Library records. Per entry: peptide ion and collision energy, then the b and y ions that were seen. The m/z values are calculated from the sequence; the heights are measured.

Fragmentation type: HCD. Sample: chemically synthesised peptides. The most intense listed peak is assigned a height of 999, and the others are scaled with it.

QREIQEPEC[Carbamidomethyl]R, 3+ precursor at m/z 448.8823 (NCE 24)
(175.119; 31) = y1
(264.150; 50) = b4 2+
(281.126; 477) = y4 2+
(328.180; 323) = b5 2+
(335.150; 70) = y2
(392.701; 295) = b6 2+
(409.677; 18) = y6 2+
(414.210; 54) = b3
(464.192; 60) = y3
(527.294; 191) = b4
(561.245; 999) = y4
(655.352; 158) = b5
(690.288; 192) = y5
(784.395; 171) = b6

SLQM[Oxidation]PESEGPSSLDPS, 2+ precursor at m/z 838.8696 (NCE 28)
(201.123; 48) = b2
(203.103; 999) = y2
(318.130; 172) = y3
(329.182; 138) = b3
(476.217; 205) = b4
(702.313; 86) = b6
(702.330; 86) = y7
(759.352; 62) = y8
(918.387; 94) = b8
(975.409; 67) = b9
(975.427; 67) = y10
(1201.522; 57) = y12
(1474.637; 93) = b14

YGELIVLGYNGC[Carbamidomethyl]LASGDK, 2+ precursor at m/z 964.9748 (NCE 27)
(147.113; 22) = y1
(221.092; 55) = b2
(262.140; 17) = y2
(319.161; 34) = y3
(350.135; 261) = b3
(406.193; 103) = y4
(463.219; 368) = b4
(477.230; 78) = y5
(576.303; 212) = b5
(590.314; 47) = y6
(627.793; 22) = y12 2+
(675.371; 237) = b6
(750.345; 16) = y7
(788.455; 91) = b7
(807.367; 94) = y8
(845.477; 16) = b8
(921.409; 169) = y9
(1084.473; 189) = y10
(1141.494; 999) = y11
(1254.578; 678) = y12
(1353.647; 658) = y13
(1466.731; 155) = y14
(1579.815; 26) = y15

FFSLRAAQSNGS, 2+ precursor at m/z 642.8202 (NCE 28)
(106.050; 57) = y1
(163.071; 154) = y2
(277.114; 163) = y3
(295.144; 580) = b2
(364.146; 170) = y4
(382.176; 156) = b3
(461.251; 64) = b8 2+
(492.205; 101) = y5
(504.767; 82) = b9 2+
(561.788; 39) = b10 2+
(563.242; 35) = y6
(590.299; 330) = b11 2+
(651.361; 238) = b5
(722.398; 148) = b6
(790.380; 125) = y8
(793.436; 523) = b7
(903.464; 158) = y9
(921.494; 999) = b8
(990.496; 911) = y10
(1008.526; 355) = b9
(1122.569; 162) = b10
(1137.565; 81) = y11

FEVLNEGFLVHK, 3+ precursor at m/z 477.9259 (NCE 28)
(147.113; 144) = y1
(248.666; 40) = y4 2+
(277.118; 999) = b2
(284.172; 343) = y2
(322.200; 55) = y5 2+
(350.711; 123) = y6 2+
(376.187; 264) = b3
(383.240; 214) = y3
(415.232; 23) = y7 2+
(472.253; 388) = y8 2+
(489.271; 79) = b4
(496.324; 374) = y4
(528.795; 634) = y9 2+
(578.330; 977) = y10 2+
(603.314; 123) = b5
(642.851; 314) = y11 2+
(700.414; 484) = y6
(732.356; 29) = b6
(789.378; 52) = b7
(829.457; 225) = y7
(936.446; 17) = b8
(943.500; 507) = y8
(1056.584; 107) = y9

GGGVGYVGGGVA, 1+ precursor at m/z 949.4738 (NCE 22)
(271.140; 63) = b4
(328.162; 25) = b5
(360.188; 45) = y5
(459.256; 378) = y6
(491.225; 251) = b6
(590.293; 843) = b7
(622.320; 98) = y7
(647.315; 169) = b8
(679.341; 200) = y8
(704.336; 143) = b9
(761.358; 251) = b10
(778.409; 39) = y9
(835.431; 89) = y10
(860.426; 999) = b11

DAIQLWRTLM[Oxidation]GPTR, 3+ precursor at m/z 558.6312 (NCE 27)
(175.119; 12) = y1
(187.071; 119) = b2
(289.142; 5) = y5 2+
(300.155; 117) = b3
(345.684; 3) = y6 2+
(373.219; 11) = y3
(428.214; 56) = b4
(430.241; 52) = y4
(474.258; 103) = y8 2+
(492.767; 13) = b8 2+
(541.298; 40) = b5
(549.309; 6) = b9 2+
(567.298; 493) = y9 2+
(577.276; 95) = y5
(623.840; 652) = y10 2+
(687.869; 999) = y11 2+
(690.360; 15) = y6
(727.377; 23) = b6
(744.411; 244) = y12 2+
(791.408; 18) = y7
(984.526; 20) = b8

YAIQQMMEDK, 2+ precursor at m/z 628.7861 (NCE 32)
(147.113; 146) = y1
(235.108; 999) = b2
(262.140; 250) = y2
(327.135; 17) = y5 2+
(348.192; 90) = b3
(391.182; 145) = y3
(455.194; 49) = y7 2+
(476.250; 47) = b4
(511.736; 77) = y8 2+
(522.223; 273) = y4
(604.309; 14) = b5
(653.263; 361) = y5
(781.322; 466) = y6
(866.390; 15) = b7
(909.380; 511) = y7
(1022.465; 504) = y8
(1093.502; 249) = y9

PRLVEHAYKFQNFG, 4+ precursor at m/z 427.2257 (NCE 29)
(223.108; 243) = y2
(244.810; 26) = b6 3+
(254.161; 102) = b2
(298.182; 53) = b5 2+
(366.711; 949) = b6 2+
(402.230; 999) = b7 2+
(414.565; 41) = b10 3+
(457.251; 43) = b11 3+
(466.314; 79) = b4
(483.761; 851) = b8 2+
(495.265; 198) = b12 3+
(547.809; 96) = b9 2+
(595.356; 518) = b5
(621.343; 88) = b10 2+
(685.372; 161) = b11 2+
(732.415; 71) = b6
(742.394; 98) = b12 2+
(803.452; 125) = b7
(966.516; 206) = b8

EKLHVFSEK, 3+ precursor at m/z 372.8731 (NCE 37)
(147.113; 999) = y1
(258.145; 775) = b2
(276.155; 371) = y2
(363.187; 972) = y3
(371.229; 50) = b3
(373.695; 201) = y6 2+
(508.288; 154) = b4
(510.256; 630) = y4
(607.356; 24) = b5
(609.324; 248) = y5
(746.383; 45) = y6

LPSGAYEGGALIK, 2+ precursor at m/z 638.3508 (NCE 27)
(147.113; 64) = y1
(211.144; 99) = b2
(260.197; 42) = y2
(298.176; 37) = b3
(355.198; 18) = b4
(373.281; 14) = y3
(425.737; 9) = y8 2+
(426.235; 47) = b5
(444.318; 5) = y4
(461.256; 3) = y9 2+
(489.766; 1) = y10 2+
(501.340; 8) = y5
(533.282; 17) = y11 2+
(558.361; 70) = y6
(581.809; 999) = y12 2+
(589.298; 17) = b6
(687.404; 67) = y7
(718.341; 14) = b7
(850.467; 102) = y8
(903.421; 36) = b10
(921.504; 26) = y9
(978.525; 73) = y10
(1016.505; 42) = b11
(1065.557; 186) = y11
(1129.589; 14) = b12
(1162.610; 33) = y12